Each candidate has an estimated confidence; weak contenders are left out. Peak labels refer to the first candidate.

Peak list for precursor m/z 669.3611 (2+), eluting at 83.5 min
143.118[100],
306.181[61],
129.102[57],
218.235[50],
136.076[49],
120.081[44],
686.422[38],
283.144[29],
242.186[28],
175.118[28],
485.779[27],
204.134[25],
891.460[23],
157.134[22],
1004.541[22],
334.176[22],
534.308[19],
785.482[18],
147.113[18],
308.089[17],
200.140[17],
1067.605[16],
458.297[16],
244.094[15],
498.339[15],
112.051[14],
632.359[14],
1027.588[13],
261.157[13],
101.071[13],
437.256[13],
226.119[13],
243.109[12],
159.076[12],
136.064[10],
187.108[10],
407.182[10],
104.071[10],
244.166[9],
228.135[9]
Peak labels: 147.113 -> y1 +K | 458.297 -> y4 +PTI | 632.359 -> y6 +SS | 891.460 -> y8 +C[Carbamidomethyl]V | 1004.541 -> y9 +L | 334.176 -> b2 +[Carbamidomethyl]-LY | 129.102 -> y1-18 | 242.186 -> y2-18 | 143.118 -> a1 | 306.181 -> a2 | 136.076 -> immonium Y
Best candidate: [Carbamidomethyl]-LYLC[Carbamidomethyl]VSSPTIK (confidence 0.70); else another sequence or form (confidence 0.30)

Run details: Sample: Homo sapiens. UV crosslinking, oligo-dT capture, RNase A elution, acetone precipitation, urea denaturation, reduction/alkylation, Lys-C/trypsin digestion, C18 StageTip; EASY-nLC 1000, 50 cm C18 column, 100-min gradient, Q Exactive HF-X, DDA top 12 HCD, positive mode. Recorded for this sample: material: CD4+ T helper cells (TH0 culture); treatment: UV crosslinking; extract: oligo-dT RNA interactome capture eluate, RNase treated. For digestion, trypsin was used. Method used for fragmentation: HCD.